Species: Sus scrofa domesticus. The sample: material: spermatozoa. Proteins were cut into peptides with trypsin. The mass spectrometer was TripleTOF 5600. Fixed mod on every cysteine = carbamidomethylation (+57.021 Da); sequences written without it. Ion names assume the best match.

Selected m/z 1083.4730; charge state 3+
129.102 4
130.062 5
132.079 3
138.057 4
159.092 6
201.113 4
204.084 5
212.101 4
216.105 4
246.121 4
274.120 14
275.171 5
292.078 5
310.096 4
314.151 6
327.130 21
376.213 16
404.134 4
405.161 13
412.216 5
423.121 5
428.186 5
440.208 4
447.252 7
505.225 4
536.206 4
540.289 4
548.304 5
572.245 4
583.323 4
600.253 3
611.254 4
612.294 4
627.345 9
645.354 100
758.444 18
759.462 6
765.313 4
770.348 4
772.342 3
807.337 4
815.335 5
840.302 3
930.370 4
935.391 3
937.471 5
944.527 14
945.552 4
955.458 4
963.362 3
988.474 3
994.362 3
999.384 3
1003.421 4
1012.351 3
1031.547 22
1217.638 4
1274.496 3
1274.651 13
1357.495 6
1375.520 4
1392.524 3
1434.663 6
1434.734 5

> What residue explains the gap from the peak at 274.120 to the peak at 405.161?
That is a gap of 131.041, so it matches methionine (M) (residue mass 131.040).

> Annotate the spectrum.
y3+ 275.171
y4+ 376.213
y5+ 447.252
y6+ 548.304
y7+ 645.354
y8+ 758.444
y9+ 944.527
y10+ 1031.547
y11+ 1217.638
y12+ 1274.651
y13+ 1434.663
b2+ 274.120
b3+ 405.161
b4+ 536.206
b6+ 765.313
b11+ 1375.520
y1-H2O+ 129.102
y7-H2O+ 627.345
b8-H2O+ 994.362
b11-H2O+ 1357.495
int(PN) 212.101
int(CM) 292.078
int(PND) 327.130
int(CMM) 423.121
immonium W 159.092

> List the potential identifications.
ICMMQTCSFDTPNDLCGWSWIPTATGAK (0.99)

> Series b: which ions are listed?
b2, b3, b4, b6 and b11.